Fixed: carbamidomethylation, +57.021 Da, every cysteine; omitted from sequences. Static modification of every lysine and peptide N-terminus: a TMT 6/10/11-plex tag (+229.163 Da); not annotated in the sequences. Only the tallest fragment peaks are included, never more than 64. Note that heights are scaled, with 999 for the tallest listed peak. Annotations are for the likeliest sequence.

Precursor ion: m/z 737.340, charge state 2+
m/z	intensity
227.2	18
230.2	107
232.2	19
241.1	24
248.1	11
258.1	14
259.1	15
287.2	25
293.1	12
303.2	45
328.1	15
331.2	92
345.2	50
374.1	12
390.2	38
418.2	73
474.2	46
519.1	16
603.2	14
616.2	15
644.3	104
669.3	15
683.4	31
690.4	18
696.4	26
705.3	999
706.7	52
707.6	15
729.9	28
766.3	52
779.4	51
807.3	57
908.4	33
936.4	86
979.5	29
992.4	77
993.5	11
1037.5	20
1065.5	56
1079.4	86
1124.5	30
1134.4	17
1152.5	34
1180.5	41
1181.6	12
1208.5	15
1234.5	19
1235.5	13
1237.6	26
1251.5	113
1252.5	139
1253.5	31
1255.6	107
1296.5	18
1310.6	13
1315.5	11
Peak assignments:
331.2 b1
418.2 b2
644.3 b4
807.3 b5
936.4 b6
1065.5 b7
1152.5 b8
303.2 a1
390.2 a2
779.4 a5
908.4 a6
1124.5 a8
Best candidate: TSPEYEESM[Oxidation]R (90%)
Molecular formula: C58[13C]4H97N14[15N]O24S
Calculated monoisotopic mass: 1472.6656 Da
Matched intensity: 22%
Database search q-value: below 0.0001
Protein: Endoplasmic reticulum resident protein 27 (Erp27, Q9D8U3)
Residues: 171-180
Organism: Mus musculus
Precursor neutral mass: 1472.665 Da
Residues the ladder does not order: P3-E4, M9-R10

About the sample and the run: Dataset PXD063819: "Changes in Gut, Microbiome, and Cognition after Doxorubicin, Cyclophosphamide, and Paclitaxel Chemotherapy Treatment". Organism of origin: Mus musculus. Proteolysis was carried out with trypsin. Mass spectrometer used: Orbitrap Eclipse. Fragment masses are of low resolution, good to about 0.5 m/z.